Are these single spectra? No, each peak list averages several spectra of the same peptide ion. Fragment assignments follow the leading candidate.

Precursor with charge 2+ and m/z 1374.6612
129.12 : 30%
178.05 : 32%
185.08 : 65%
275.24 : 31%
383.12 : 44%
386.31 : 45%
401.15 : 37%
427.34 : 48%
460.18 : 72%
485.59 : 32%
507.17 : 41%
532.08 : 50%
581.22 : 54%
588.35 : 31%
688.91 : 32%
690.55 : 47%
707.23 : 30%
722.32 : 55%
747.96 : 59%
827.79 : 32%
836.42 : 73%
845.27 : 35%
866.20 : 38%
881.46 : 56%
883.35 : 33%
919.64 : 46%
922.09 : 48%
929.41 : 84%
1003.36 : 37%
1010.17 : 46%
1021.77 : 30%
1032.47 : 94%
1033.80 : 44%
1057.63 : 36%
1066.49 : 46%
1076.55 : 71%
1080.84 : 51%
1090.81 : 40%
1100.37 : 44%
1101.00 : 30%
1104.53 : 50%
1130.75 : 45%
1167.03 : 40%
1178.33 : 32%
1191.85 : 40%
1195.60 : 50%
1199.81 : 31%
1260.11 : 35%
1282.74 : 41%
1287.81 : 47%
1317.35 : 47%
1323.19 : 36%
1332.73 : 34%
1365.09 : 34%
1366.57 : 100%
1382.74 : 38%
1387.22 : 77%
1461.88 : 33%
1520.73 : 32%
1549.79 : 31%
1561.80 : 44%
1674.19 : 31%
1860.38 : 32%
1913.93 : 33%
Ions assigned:
* 129.12 = y_1-H2O+
* 275.24 = y_3+
* 401.15 = b_4-H2O+
* 460.18 = y_5+
* 532.08 = b_5+
* 588.35 = y_6+
* 836.42 = y_8+
* 1032.47 = y_10+
* 1195.60 = y_11+
* 1260.11 = y_22++
* 1317.35 = y_23++
* 1332.73 = y_12+
Candidates:
  DDSTLDEIWLVEHYPVFTQGQAGK, near certain, 99%
Mods: none; Formula: C124H182N30O41; Theoretical neutral mass: 2747.3079 Da; Bonds covered: 10 of 23; From protein: Octanoyltransferase (lipB, P60720); Residues: 31-54; Residues whose order the peaks leave open: S3-L5, D6-E12, P15-V16, F17-T18, G20-Q21, A22-K24

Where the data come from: Sampled organism(s): Escherichia coli. Ions fragmented via HCD. Expect fragment mass errors of up to 0.5 m/z.